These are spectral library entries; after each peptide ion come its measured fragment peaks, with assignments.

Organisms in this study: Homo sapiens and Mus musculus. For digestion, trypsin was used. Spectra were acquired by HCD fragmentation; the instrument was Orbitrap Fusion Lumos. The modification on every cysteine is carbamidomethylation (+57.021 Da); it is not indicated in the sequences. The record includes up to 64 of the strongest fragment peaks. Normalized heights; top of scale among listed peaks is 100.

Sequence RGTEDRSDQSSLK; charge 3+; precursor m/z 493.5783
147.113 12 y1
154.098 1
172.108 1
178.281 1
182.093 6
200.103 5
260.197 2 y2
276.171 3
294.182 23
329.161 5
347.172 17
358.178 1 b6^2+
365.219 4
425.218 1
429.471 4
429.721 4
444.221 5 b4
456.992 1
457.252 3
457.490 2
458.241 2
459.208 10 b8^2+
460.744 3 y8^2+
461.494 5
461.745 8
461.996 5
473.896 2
475.267 76
476.251 100
487.575 4 precursor-H2O^3+
487.906 6 precursor-NH3^3+
518.257 6 y9^2+
523.237 3 b9^2+
552.755 1
557.748 3 b10-H2O^2+
559.247 3 b5
562.320 2 y5
566.753 4 b10^2+
587.758 1
595.263 2
596.271 5
601.264 8 b11-H2O^2+
610.269 20 b11^2+
644.303 1
651.806 1
652.813 19 y12-H2O^2+
657.806 3 b12-H2O^2+
666.811 16 b12^2+
675.323 2
675.817 4
710.338 2
Confidence in the match: 0.99

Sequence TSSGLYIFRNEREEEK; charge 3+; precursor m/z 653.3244
143.082 5
145.061 1 SG internal
147.113 2 y1
161.092 19 a2
171.076 3 b2-H2O
178.053 1
178.281 3
189.087 13 b2
258.109 2 b3-H2O
258.145 3 y2-H2O
276.156 2 y2
315.131 2 b4-H2O
500.246 2
522.619 3
528.294 22
528.628 24
546.269 2
584.628 6
590.632 4 y14^3+
595.802 1
599.315 3
607.635 2
617.305 4
618.802 2 y9^2+
619.642 5 y15^3+
626.971 4
632.646 4
635.319 2
641.317 5
647.320 2 precursor-H2O^3+
675.343 4 y10^2+
690.341 1 y5
692.827 2
747.869 3 y11-H2O^2+
748.365 3 y11-NH3^2+
756.875 19 y11^2+
777.881 3
778.902 2
809.439 1
812.391 2
813.416 6 y12^2+
821.396 10
832.924 2 y13-H2O^2+
841.924 30
855.911 2
864.917 6
865.425 12
876.437 5 y14-H2O^2+
876.934 9 y14-NH3^2+
885.443 100 y14^2+
890.439 2
902.435 2
906.429 3 b15^2+
910.949 2
915.431 2
919.953 6 y15-H2O^2+
928.959 36 y15^2+
933.949 1
955.516 3
1084.561 2
1085.563 2
1197.646 1
1198.645 2
1327.687 2
Confidence in the match: 0.99